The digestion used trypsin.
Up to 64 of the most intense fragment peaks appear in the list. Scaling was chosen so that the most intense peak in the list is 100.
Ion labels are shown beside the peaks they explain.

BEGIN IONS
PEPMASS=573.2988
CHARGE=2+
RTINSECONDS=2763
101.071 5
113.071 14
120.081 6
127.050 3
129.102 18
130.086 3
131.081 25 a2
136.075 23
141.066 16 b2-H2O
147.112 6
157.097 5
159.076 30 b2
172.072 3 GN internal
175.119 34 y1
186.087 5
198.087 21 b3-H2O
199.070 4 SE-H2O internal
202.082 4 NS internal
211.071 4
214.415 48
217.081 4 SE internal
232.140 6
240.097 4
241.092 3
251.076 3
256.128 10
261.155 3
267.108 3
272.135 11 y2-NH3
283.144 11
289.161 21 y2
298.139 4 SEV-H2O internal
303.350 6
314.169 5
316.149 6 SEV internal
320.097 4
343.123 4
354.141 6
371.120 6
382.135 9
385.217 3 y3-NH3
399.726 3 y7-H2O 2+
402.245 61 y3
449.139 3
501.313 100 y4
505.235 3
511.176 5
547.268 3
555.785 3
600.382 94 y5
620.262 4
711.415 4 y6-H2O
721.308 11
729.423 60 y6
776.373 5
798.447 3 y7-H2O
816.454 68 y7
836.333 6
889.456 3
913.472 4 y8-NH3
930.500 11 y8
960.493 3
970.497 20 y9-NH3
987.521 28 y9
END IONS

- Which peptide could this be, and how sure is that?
  GTGNSEVVLNR (99%)

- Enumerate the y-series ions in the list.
  y1, y2, y3, y4, y5, y6, y7, y8 and y9.

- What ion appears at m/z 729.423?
  m/z 729.423: y6, the last 6 residues (EVVLNR), charge 1+.